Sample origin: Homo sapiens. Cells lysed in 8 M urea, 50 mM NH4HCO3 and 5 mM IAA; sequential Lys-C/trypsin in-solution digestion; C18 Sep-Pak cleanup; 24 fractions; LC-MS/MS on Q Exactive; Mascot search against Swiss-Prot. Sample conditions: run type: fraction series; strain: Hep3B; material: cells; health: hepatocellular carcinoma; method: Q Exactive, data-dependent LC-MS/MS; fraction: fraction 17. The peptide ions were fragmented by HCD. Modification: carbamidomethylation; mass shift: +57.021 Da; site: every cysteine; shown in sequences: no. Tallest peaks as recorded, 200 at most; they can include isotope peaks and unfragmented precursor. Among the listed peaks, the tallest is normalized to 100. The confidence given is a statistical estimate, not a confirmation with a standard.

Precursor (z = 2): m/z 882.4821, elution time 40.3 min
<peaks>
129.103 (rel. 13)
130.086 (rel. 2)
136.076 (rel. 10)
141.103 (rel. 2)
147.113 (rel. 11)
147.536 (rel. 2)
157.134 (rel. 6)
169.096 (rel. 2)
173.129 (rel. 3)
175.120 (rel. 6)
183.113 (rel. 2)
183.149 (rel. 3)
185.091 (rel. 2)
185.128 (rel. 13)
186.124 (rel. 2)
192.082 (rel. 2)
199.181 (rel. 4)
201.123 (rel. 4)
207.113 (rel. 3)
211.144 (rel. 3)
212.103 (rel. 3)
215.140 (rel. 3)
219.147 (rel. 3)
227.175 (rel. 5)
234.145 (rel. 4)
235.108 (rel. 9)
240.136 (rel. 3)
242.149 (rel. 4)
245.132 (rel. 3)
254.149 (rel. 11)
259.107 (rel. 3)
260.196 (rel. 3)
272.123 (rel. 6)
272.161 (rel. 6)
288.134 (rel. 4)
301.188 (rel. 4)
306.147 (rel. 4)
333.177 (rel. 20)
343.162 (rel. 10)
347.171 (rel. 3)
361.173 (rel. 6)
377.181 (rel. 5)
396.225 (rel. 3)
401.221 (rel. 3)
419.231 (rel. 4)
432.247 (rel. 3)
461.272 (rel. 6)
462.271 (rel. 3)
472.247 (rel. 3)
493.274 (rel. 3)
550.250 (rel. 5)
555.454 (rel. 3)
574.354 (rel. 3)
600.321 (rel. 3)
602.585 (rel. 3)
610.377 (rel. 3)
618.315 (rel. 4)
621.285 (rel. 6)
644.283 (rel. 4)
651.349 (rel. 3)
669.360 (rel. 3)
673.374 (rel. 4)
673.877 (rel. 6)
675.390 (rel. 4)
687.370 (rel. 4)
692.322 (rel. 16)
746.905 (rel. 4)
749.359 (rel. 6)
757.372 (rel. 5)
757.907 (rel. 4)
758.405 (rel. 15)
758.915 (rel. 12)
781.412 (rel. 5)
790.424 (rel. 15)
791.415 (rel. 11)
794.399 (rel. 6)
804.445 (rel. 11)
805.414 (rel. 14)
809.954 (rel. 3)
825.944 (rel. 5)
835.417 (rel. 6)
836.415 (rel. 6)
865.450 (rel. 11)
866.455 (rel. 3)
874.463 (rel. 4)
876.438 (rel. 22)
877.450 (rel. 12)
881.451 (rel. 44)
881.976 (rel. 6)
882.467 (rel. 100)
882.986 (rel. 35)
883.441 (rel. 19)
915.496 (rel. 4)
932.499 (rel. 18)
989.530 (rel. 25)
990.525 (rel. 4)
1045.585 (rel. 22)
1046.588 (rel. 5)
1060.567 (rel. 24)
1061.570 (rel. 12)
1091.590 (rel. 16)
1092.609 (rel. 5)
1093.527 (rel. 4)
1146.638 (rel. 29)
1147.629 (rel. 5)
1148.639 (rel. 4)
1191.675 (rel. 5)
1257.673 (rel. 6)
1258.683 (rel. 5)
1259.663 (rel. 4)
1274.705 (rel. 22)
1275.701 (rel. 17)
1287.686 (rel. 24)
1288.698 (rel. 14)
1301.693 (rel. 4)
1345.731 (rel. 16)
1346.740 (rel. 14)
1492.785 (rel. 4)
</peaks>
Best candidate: LASFAQTLQETLKGEK
Confidence: 0.99
Theoretical neutral mass: 1762.9465 Da
Precursor mass error: +1.8 ppm
Matched intensity: 34%
Bond coverage: 14 of 15
Protein match: Endonuclease/exonuclease/phosphatase family domain-containing protein 1 (EEPD1, Q7L9B9)
Position in protein: 426-441
Precursor neutral mass: 1762.950 Da
Residues the ladder does not order: G14-E15
Peak annotations:
- 147.11: y1
- 333.18: y3
- 461.27: y4
- 574.35: y5
- 675.39: y6
- 804.45: y7
- 932.50: y8
- 1045.59: y9
- 1146.64: y10
- 1274.71: y11
- 1345.73: y12
- 673.37: y12^2
- 1492.79: y13
- 746.91: y13^2
- 790.42: y14^2
- 825.94: y15^2
- 185.13: b2
- 272.16: b3
- 419.23: b4
- 618.32: b6
- 129.10: y1-H2O
- 130.09: y1-NH3
- 915.50: y8-NH3
- 1257.67: y11-NH3
- 781.41: y14-H2O^2
- 254.15: b3-H2O
- 401.22: b4-H2O
- 472.25: b5-H2O
- 600.32: b6-H2O
- 157.13: a2
- 288.13: internal ASF-H2O
- 306.15: internal ASF
- 347.17: internal FAQ
- 377.18: internal ASFA
- 462.27: y4+i
- 673.88: y12^2+i
- 1046.59: y9+i
- 1258.68: y11-NH3+i
- 1275.70: y11+i
- 1346.74: y12+i